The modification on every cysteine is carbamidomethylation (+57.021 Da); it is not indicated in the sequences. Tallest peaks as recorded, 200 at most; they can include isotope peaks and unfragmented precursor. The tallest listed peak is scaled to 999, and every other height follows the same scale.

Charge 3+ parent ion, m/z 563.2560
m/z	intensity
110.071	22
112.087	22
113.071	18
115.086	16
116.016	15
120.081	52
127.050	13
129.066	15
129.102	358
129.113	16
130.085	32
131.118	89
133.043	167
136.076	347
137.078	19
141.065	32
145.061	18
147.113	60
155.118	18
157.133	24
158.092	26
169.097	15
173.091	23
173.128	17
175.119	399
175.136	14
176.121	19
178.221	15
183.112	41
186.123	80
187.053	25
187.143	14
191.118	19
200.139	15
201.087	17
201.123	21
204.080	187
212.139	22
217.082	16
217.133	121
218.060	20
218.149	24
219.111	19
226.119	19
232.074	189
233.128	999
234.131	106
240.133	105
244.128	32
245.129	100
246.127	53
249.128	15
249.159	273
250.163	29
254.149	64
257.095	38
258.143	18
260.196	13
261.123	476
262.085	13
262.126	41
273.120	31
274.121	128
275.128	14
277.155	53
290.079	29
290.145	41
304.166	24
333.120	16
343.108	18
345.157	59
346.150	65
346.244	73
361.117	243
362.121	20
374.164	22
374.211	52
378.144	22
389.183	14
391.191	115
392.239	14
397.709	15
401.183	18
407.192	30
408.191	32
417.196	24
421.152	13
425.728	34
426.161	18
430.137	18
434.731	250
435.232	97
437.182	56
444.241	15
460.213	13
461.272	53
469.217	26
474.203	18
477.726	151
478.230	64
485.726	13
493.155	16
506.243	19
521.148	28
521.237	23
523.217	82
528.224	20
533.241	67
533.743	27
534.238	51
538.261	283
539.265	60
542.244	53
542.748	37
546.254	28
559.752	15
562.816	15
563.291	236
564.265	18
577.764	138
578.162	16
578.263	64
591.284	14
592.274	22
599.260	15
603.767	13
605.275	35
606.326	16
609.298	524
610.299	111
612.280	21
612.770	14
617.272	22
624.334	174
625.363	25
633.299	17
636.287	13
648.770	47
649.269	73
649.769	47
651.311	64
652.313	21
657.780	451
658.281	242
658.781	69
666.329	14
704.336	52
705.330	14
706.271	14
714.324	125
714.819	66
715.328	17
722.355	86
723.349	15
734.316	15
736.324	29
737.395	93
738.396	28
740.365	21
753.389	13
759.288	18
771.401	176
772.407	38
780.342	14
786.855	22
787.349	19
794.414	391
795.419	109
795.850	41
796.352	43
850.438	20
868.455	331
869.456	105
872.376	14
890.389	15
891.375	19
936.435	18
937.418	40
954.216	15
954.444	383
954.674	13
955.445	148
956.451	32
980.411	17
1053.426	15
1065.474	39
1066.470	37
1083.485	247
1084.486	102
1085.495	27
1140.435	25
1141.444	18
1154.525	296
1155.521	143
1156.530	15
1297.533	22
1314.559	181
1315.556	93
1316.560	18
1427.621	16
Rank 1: PYICAECGKAFTDR
Estimated confidence: very strong, 99%
Modifications: only the fixed ones | Chemical formula: C72H110N20O23S2 | Precursor error: -1.9 ppm | Intensity explained: 70% | Bonds covered: 13 of 13 | Order taken from the database: none
Assignments:
112.09 immonium R-17
120.08 immonium F
129.11 immonium R
133.04 immonium C(cam)
136.08 immonium Y
137.08 immonium Y isotope
158.09 y1-17
173.09 AE-28 internal
175.12 y1
176.12 y1 isotope
186.12 GK internal
191.12 AF-28 internal
200.14 KA internal
201.09 AE internal
204.08 CA-28 internal
217.08 TD internal
218.06 CG internal
219.11 AF internal
232.07 CA internal
233.13 a2
234.13 a2 isotope
246.13 IC-28 internal
249.16 YI-28 internal
250.16 YI-28 internal isotope
261.12 b2
262.09 EC-28 internal
262.13 b2 isotope
273.12 y2-17
274.12 IC internal
275.13 IC internal isotope
277.16 YI internal
290.08 EC internal
290.15 y2
343.11 CAE-18 internal
345.16 ICA internal
361.12 CAE internal
362.12 CAE internal isotope
374.16 y3-17
374.21 b3
391.19 y3
397.71 y7^2
437.18 YIC internal
469.22 y8-17^2
474.20 ICAE internal
477.73 y8^2
478.23 y8^2 isotope
521.15 CAEC internal
521.24 y4-17
533.24 y9-18^2
533.74 y9-18^2 isotope
538.26 y4
539.27 y4 isotope
542.24 y9^2
542.75 y9^2 isotope
577.76 y10^2
578.26 y10^2 isotope
591.28 y5-18
592.27 y5-17
605.28 b5
609.30 y5
610.30 y5 isotope
648.77 y11-18^2
649.27 y11-17^2
649.77 y11-17^2 isotope
657.78 y11^2
658.28 y11^2 isotope
658.78 y11^2 2nd isotope
714.32 y12^2
714.82 y12^2 isotope
734.32 b6
737.40 y6
738.40 y6 isotope
786.86 y13-18^2
787.35 y13-18^2 isotope
794.41 y7
795.42 y7 isotope
795.85 y13^2
796.35 y13^2 isotope
936.44 y8-18
937.42 y8-17
954.44 y8
955.45 y8 isotope
956.45 y8 2nd isotope
1065.47 y9-18
1066.47 y9-18 isotope
1083.49 y9
1084.49 y9 isotope
1085.50 y9 2nd isotope
1154.53 y10
1155.52 y10 isotope
1156.53 y10 2nd isotope
1297.53 y11-17
1314.56 y11
1315.56 y11 isotope
1316.56 y11 2nd isotope

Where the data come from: Precursor fragmentation: HCD. Origin: chemical peptide synthesis.